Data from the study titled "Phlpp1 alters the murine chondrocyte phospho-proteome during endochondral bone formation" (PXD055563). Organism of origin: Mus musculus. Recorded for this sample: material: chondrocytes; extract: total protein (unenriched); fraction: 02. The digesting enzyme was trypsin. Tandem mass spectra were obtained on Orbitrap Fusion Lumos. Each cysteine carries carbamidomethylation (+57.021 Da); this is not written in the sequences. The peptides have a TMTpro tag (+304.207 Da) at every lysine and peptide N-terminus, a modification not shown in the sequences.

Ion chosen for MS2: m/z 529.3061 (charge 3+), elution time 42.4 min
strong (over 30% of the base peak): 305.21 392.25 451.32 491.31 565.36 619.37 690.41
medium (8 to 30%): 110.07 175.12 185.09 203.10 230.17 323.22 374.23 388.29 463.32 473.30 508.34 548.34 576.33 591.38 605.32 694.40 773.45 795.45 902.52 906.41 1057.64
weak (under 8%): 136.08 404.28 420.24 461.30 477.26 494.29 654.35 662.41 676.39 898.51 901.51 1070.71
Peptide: SVAQSQETK
Probability: 0.95
Formula: C55[13C]14H118N14[15N]4O23 | Calculated monoisotopic mass: 1584.8968 Da | Share of listed intensity explained: 35% | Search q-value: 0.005 | From protein: Sorting nexin-25 (Snx25, Q3ZT31) | Organism: Mus musculus | Measured neutral mass: 1584.896 Da | Order taken from the database: A3-Q4, S5-T8
Interpreted peaks: 305.21 is cleaved tag, 392.25 is b1, 451.32 is y1, 463.32 is a2, 473.30 is b2-H2O, 491.31 is b2, 662.41 is a4, 690.41 is b4